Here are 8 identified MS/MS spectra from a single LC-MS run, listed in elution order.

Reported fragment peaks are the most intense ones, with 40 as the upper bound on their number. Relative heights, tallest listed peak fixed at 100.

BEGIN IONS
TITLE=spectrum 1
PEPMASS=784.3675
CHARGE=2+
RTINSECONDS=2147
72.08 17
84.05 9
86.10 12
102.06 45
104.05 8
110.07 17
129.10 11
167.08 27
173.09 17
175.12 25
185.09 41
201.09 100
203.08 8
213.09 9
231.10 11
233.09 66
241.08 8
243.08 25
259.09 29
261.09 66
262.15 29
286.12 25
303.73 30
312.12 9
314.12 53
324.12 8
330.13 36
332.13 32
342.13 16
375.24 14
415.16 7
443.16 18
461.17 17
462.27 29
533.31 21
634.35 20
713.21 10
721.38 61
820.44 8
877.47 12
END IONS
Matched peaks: int(AE) at 201.09, a2 at 233.09, b2 at 261.09, y7 at 721.38, b3-H2O at 314.12, a1 at 102.06, int(AEE) at 330.13, b3 at 332.13, y4 at 462.27, int(EE) at 259.09, y2 at 262.15, b2-H2O at 243.08, y1 at 175.12, y5 at 533.31, y6 at 634.35, b4-H2O at 443.16, V immonium at 72.08, b4 at 461.17, int(TA) at 173.09, y3 at 375.24, L/I immonium at 86.10, y9 at 877.47, int(ET) at 231.10, int(AEE-H2O) at 312.12, int(ET-H2O) at 213.09, E-H2O immonium at 84.05, int(MA) at 203.08, M immonium at 104.05, int(EE-H2O) at 241.08
Assignment: EMAEETGVSTASISR
Confidence: 0.99
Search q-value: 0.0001

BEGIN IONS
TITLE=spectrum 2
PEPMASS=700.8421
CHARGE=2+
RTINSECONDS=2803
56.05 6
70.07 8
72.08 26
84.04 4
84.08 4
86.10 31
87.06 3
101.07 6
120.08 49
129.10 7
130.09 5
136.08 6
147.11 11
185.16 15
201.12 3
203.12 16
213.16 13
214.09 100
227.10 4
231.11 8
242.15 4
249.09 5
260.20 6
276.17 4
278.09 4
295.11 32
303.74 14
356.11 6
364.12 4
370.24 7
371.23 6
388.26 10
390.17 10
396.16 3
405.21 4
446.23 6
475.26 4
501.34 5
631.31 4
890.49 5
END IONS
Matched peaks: F immonium at 120.08, b2 at 295.11, L/I immonium at 86.10, y1 at 147.11, int(PEY) at 390.17, y3 at 388.26, P immonium at 70.07, b2-CH4SO at 231.11, y1-H2O at 129.10, y3-H2O at 370.24, y3-NH3 at 371.23, Q immonium at 101.07, y2 at 260.20, Y immonium at 136.08, y4 at 501.34, y1-NH3 at 130.09, int(PEYIQ) at 631.31, E-H2O immonium at 84.04, int(M(ox)TD) at 364.12, int(YIQ) at 405.21, K-NH3 immonium at 84.08, b3 at 396.16
Assignment: FM(ox)TDPEYIQIK
Confidence: 0.99
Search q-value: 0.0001

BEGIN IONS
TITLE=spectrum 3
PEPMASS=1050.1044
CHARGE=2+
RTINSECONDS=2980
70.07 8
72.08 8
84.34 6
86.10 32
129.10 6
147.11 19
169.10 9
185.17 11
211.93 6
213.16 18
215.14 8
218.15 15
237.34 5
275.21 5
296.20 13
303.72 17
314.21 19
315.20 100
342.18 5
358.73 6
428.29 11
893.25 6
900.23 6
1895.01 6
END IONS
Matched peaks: y3 at 315.20, L/I immonium at 86.10, y1 at 147.11, b3 at 314.21, b2 at 213.16, y2 at 218.15, b3-H2O at 296.20, a2 at 185.17, y4 at 428.29, int(PA) at 169.10, int(TL) at 215.14, V immonium at 72.08, P immonium at 70.07, y1-H2O at 129.10
Assignment: IVTLTGTENTDKVSVIIPAK
Confidence: 0.90
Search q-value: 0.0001
Protein's organism: Fructobacillus tropaeoli

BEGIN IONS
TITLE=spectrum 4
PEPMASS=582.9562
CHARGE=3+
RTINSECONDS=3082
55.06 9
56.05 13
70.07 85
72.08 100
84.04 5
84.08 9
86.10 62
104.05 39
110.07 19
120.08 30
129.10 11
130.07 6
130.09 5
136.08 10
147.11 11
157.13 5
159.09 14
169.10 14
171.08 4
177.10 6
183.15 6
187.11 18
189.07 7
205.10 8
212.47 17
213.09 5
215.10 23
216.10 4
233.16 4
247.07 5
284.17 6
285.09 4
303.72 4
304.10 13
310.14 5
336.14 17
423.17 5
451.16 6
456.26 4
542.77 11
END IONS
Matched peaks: V immonium at 72.08, P immonium at 70.07, L/I immonium at 86.10, M immonium at 104.05, F immonium at 120.08, b2 at 215.10, H immonium at 110.07, a2 at 187.11, int(MGF) at 336.14, int(DMG) at 304.10, y1 at 147.11, y10++ at 542.77, y1-H2O at 129.10, Y immonium at 136.08, K-NH3 immonium at 84.08, int(GF) at 205.10, int(MG) at 189.07, int(DMGF) at 451.16, int(GF-CO) at 177.10, y2 at 284.17, int(PPD) at 310.14, int(DM) at 247.07, int(PD) at 213.09, y1-NH3 at 130.09, y4 at 456.26
Assignment: VDMGFLPPDGYVTAHK
Confidence: 0.90
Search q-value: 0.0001
Protein's organism: Fructobacillus tropaeoli

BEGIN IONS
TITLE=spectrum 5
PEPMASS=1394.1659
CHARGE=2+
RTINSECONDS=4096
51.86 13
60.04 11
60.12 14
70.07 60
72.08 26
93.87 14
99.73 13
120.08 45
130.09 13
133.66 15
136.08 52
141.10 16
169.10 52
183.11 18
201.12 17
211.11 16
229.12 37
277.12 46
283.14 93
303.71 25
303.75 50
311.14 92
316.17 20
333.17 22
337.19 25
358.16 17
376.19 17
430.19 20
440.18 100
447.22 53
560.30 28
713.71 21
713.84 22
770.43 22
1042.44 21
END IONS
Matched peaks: b3 at 440.18, a2 at 283.14, b2 at 311.14, P immonium at 70.07, y4 at 447.22, int(PA) at 169.10, Y immonium at 136.08, int(FE) at 277.12, F immonium at 120.08, y5 at 560.30, V immonium at 72.08, int(PAPA) at 337.19, y3 at 333.17, y7 at 770.43, int(PAF) at 316.17, y4-NH3 at 430.19, int(FEV) at 376.19, int(EVE) at 358.16, int(PA-CO) at 141.10, y1-NH3 at 130.09
Assignment: YFEVEPAPAFGFSPDAEYPIINGEK
Confidence: 0.90
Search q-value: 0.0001
Protein's organism: Fructobacillus tropaeoli

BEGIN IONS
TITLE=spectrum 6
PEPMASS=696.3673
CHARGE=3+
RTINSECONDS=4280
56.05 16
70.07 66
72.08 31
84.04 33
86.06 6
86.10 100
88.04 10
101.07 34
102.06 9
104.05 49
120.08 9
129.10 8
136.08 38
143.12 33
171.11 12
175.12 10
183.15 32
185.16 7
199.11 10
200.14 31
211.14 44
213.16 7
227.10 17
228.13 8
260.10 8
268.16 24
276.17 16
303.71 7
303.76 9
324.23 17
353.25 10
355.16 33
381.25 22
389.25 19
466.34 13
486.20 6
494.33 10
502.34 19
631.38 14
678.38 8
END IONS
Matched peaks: L/I immonium at 86.10, P immonium at 70.07, M immonium at 104.05, int(LP) at 211.14, Y immonium at 136.08, Q immonium at 101.07, E-H2O immonium at 84.04, a2 at 143.12, int(PEQ) at 355.16, int(LP-CO) at 183.15, b3 at 268.16, b4 at 381.25, y4 at 502.34, y3 at 389.25, int(LPL) at 324.23, int(PE) at 227.10, y2 at 276.17, y5 at 631.38, a5 at 466.34, b2 at 171.11, a4 at 353.25, b5 at 494.33, int(PE-CO) at 199.11, D immonium at 88.04, y1 at 175.12, E immonium at 102.06, int(PLLPEQ) at 678.38, int(PEQM) at 486.20
Assignment: GLPLLPEQMQADYELLTR
Confidence: 0.99
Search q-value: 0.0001
Protein's organism: Fructobacillus tropaeoli

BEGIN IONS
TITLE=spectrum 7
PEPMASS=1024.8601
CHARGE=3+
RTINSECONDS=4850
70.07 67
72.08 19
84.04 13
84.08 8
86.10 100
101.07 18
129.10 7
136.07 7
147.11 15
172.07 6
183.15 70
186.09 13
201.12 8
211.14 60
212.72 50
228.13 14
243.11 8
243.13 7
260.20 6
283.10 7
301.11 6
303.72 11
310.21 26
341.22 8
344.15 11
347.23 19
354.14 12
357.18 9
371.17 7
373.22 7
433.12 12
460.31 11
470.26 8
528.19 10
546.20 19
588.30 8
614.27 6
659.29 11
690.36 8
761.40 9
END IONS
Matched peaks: L/I immonium at 86.10, int(PI-CO) at 183.15, P immonium at 70.07, int(PI) at 211.14, int(PIV) at 310.21, y3 at 347.23, V immonium at 72.08, b5 at 546.20, Q immonium at 101.07, y1 at 147.11, int(LN) at 228.13, int(AN) at 186.09, E-H2O immonium at 84.04, int(SDDD) at 433.12, y4 at 460.31, b6 at 659.29, int(DDI) at 344.15, b5-H2O at 528.19, int(NLE) at 357.18, y7 at 761.40, y6 at 690.36, b2 at 201.12, int(ANG) at 243.11, int(LNLE) at 470.26, int(PIVYD) at 588.30, int(ILN) at 341.22, K-NH3 immonium at 84.08, Y immonium at 136.07, int(ANGQ) at 371.17, y1-H2O at 129.10, int(LE) at 243.13, int(NG) at 172.07, y2 at 260.20
Assignment: ISDDDILNLEIANGQPIVYDLADDLSIK
Confidence: 0.90
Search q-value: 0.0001
Protein's organism: Fructobacillus tropaeoli

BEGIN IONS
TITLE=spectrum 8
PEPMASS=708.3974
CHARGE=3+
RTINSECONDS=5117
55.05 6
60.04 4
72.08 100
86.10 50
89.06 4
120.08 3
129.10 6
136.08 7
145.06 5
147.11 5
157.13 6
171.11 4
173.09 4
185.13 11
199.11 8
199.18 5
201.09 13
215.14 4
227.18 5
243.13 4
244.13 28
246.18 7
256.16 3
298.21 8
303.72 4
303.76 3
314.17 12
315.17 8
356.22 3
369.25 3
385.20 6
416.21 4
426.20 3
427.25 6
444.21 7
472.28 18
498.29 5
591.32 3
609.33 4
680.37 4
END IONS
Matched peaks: V immonium at 72.08, L/I immonium at 86.10, b3 at 244.13, y4 at 472.28, int(AE) at 201.09, int(AEI) at 314.17, int(IA) at 185.13, b4 at 315.17, int(IIA) at 298.21, y2 at 246.18, b5 at 444.21, Y immonium at 136.08, int(IA-CO) at 157.13, y1-H2O at 129.10, int(AEII) at 427.25, int(II-CO) at 199.18, y1 at 147.11, int(II) at 227.18, b2 at 145.06, int(EI) at 243.13, a1 at 60.04, int(VA) at 171.11, y5 at 609.33, a5 at 416.21, int(EI-CO) at 215.14, y6 at 680.37, int(AE-CO) at 173.09, b5-H2O at 426.20, int(ALA) at 256.16, int(IALA) at 369.25, y5-H2O at 591.32, int(EII) at 356.22
Assignment: SGVAEIIALAEYLLAHPEVK
Confidence: 0.90
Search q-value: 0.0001
Protein's organism: Fructobacillus tropaeoli

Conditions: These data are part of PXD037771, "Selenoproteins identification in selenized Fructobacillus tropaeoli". The specimen is from Fructobacillus tropaeoli. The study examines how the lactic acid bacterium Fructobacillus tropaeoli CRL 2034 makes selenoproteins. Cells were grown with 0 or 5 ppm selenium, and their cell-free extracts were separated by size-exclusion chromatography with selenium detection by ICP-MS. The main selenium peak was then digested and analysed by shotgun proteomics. Sample conditions: strain: CRL 2034; material: cell-free extract; medium: MRSf; time: 24 h growth; extract: size-exclusion chromatography selenium peak fraction, trypsin digest. The peptides result from digestion with trypsin. Data were collected with HCD fragmentation on Q Exactive HF.